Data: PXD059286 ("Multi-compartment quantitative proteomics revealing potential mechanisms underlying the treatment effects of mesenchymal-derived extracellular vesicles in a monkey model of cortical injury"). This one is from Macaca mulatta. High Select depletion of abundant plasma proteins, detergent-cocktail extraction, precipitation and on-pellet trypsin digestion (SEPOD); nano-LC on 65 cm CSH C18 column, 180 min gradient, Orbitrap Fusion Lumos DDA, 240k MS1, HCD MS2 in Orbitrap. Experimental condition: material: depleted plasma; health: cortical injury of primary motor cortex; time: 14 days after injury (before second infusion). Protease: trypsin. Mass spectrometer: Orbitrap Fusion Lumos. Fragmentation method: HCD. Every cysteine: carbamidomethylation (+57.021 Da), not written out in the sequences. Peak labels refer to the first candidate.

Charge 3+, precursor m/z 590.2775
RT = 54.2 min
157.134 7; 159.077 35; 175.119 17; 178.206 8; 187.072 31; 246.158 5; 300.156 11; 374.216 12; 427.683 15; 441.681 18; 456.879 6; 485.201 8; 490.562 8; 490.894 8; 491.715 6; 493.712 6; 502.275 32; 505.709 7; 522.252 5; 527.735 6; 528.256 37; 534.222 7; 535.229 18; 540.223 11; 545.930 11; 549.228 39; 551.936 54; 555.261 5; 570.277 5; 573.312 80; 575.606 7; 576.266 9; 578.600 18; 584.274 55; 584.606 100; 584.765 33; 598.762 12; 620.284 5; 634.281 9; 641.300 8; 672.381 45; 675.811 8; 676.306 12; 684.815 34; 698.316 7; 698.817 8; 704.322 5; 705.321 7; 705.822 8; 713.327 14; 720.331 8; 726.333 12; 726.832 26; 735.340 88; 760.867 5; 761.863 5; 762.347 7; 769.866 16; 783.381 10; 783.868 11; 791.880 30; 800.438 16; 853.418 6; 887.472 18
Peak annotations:
175.119: y1 +R
246.158: y2 +A
374.216: y3 +Q
502.275: y4 +Q
573.312: y5 +A
672.381: y6 +V
800.438: y7 +Q
887.472: y8 +S
527.735: y9(2+) +E(ca)
641.300: y11(2+) +VQ
684.815: y12(2+) +S
735.340: y13(2+) +T
490.562: y13(3+)
791.880: y14(2+) +L
528.256: y14(3+)
551.936: y15(3+) +A
187.072: b2 +DA
300.156: b3 +L
675.811: y12-H2O(2+)
676.306: y12-NH3(2+)
726.333: y13-H2O(2+)
726.832: y13-NH3(2+)
159.077: a2
584.274: parent-H2O(3+)
584.606: parent-NH3(3+)
490.894: y13(3+)+i
Peptide: DALTSVQESQVAQQAR + a calcium ion in place of two protons (+37.947 Da) (site open), good, 90%
Measured neutral mass: 1767.811 Da